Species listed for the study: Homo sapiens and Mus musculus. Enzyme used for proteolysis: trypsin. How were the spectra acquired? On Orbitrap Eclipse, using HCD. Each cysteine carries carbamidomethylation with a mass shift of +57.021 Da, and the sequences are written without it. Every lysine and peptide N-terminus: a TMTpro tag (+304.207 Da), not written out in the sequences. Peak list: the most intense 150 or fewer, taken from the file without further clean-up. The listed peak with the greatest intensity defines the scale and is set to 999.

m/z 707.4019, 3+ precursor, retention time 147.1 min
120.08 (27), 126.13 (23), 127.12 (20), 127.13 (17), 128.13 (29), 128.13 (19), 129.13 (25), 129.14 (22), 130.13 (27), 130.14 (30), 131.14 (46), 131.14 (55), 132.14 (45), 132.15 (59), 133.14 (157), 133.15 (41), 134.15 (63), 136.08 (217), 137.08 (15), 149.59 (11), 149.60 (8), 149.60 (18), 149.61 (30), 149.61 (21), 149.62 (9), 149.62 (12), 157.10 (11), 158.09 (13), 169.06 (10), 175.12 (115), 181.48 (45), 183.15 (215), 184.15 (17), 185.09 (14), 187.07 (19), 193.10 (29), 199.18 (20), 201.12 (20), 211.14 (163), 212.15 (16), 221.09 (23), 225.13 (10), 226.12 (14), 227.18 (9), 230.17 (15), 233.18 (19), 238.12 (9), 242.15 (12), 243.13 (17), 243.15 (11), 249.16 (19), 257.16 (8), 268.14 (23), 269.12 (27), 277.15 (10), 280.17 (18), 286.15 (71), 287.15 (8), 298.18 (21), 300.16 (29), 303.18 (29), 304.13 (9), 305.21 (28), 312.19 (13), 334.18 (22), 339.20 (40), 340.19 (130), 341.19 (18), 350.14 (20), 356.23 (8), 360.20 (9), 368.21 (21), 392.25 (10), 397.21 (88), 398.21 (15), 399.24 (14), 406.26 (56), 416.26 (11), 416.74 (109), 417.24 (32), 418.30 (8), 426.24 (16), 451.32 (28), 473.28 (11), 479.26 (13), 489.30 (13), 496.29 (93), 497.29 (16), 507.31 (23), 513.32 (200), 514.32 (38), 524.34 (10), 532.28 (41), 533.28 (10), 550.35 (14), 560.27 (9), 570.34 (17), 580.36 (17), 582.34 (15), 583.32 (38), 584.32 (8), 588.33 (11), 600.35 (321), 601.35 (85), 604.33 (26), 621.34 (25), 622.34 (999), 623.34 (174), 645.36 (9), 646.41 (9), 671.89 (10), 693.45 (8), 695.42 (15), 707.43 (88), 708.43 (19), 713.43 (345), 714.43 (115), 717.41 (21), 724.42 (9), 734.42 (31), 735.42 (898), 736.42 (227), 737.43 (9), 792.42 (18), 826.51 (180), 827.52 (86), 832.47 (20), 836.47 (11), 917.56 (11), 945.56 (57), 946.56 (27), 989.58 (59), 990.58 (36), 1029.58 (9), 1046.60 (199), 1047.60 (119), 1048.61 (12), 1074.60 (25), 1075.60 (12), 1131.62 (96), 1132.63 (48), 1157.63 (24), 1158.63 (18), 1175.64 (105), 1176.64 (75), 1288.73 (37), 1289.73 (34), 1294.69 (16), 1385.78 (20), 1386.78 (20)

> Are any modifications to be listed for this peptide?
No, none to report.

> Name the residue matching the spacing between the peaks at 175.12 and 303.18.
Taking the difference yields 128.06, in agreement with glutamine (Q), residue mass 128.06.

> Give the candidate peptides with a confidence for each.
TTDIPLEGYLLSPIQR
Probability: 99%

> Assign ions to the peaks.
622.34 = b3; 735.42 = b4; 713.43 = y6; 600.35 = y5; 736.42 = b4 13C; 136.08 = Y immonium; 183.15 = IP-28 internal; 513.32 = y4; 1046.60 = y9; 826.51 = y7; 623.34 = b3 13C; 211.14 = IP internal; 133.14 = reporter; 340.19 = PLE internal; 1047.60 = y9 13C; 714.43 = y6 13C; 175.12 = y1; 1175.64 = y10; 1131.62 = b8; 496.29 = y4-17; 707.43 = a4; 397.21 = PLEG internal; 827.52 = y7 13C; 601.35 = y5 13C; 1176.64 = y10 13C; 286.15 = y2-17; 134.15 = reporter; 132.15 = reporter; 989.58 = y8; 945.56 = b6; 406.26 = b1; 131.14 = reporter; 1132.63 = b8 13C; 131.14 = reporter; 132.14 = reporter; 133.15 = reporter; 339.20 = PIQ internal; 583.32 = y5-17; 514.32 = y4 13C; 1288.73 = y11; 990.58 = y8 13C; 1289.73 = y11 13C; 130.14 = reporter; 303.18 = y2; 300.16 = LEG internal; 193.10 = GY-28 internal; 128.13 = reporter; 305.21 = intact tag; 130.13 = reporter; 946.56 = b6 13C; 604.33 = b3-18; 1074.60 = b7; 129.13 = reporter; 1157.63 = y10-18; 507.31 = b2; 126.13 = reporter; 221.09 = GY internal; 334.18 = GYL internal; 129.14 = reporter; 717.41 = b4-18; 298.18 = LSP internal; 832.47 = b5; 1386.78 = y12 13C; 350.14 = EGY internal; 201.12 = LS internal; 127.12 = reporter; 1385.78 = y12; 199.18 = LL-28 internal; 128.13 = reporter; 708.43 = a4 13C; 249.16 = YL-28 internal; 187.07 = EG internal; 341.19 = PLE internal 13C; 1158.63 = y10-18 13C; 280.17 = LSP-18 internal; 127.13 = reporter; 184.15 = IP-28 internal 13C; 243.13 = LE internal; 1294.69 = b9; 497.29 = y4-17 13C; 426.24 = SPIQ internal; 212.15 = IP internal 13C; 398.21 = PLEG internal 13C; 137.08 = Y immonium 13C; 695.42 = y6-18; 582.34 = y5-18; 185.09 = SP internal; 399.24 = y3-17; 158.09 = y1-17; 489.30 = b2-18; 242.15 = IQ internal; 1048.61 = y9 13C2; 1075.60 = b7 13C; 157.10 = SP-28 internal; 917.56 = a6; 416.26 = y3; 277.15 = YL internal; 169.06 = EG-18 internal; 560.27 = PLEGY internal; 1029.58 = y9-17; 227.18 = LL internal; 737.43 = b4 13C2; 287.15 = y2-17 13C; 584.32 = y5-17 13C; 257.16 = y4^2

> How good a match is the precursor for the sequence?
-0.5 ppm, based on a calculated m/z of 707.4023.

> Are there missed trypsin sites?
Missed sites: 0.

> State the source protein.
Phosphatidylinositol 3,4,5-trisphosphate-dependent Rac exchanger 1 protein (PREX1, Q8TCU6, Homo sapiens), residues 183 to 198; number of other genes with the same peptide: 1.